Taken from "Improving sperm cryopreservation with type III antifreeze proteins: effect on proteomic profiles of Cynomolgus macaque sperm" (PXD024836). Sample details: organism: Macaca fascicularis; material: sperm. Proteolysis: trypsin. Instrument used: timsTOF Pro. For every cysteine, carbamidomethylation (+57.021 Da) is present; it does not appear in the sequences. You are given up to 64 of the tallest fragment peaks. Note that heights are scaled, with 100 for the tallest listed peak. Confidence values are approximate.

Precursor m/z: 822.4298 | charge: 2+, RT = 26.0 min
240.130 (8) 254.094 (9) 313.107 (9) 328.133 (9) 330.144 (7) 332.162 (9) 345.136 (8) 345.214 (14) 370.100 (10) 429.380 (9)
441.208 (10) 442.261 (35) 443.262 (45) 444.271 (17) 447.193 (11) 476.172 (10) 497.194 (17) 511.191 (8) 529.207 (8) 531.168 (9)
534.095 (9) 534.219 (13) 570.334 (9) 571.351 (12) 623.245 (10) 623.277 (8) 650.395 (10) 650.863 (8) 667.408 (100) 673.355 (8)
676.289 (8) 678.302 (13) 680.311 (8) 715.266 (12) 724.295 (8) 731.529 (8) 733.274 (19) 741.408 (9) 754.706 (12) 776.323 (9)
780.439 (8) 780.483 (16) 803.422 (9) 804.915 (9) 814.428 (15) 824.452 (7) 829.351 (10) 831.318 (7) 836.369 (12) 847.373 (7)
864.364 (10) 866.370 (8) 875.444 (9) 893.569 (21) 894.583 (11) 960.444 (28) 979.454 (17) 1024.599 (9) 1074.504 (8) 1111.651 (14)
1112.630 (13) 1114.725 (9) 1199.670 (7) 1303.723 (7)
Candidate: GEASTSSMLIPKPPTK, 99%
Mods: none
Share of listed intensity explained: 33%
Bonds covered: 9 of 15
Assigned peaks: y6 = 667.408, y4 = 442.261, y8 = 893.569, b8-H2O = 733.274, y7 = 780.483, y10 = 1111.651, y3 = 345.214, a9 = 836.369, b9 = 864.364, y9 = 1024.599, int SML = 332.162, b11 = 1074.504, b4 = 345.136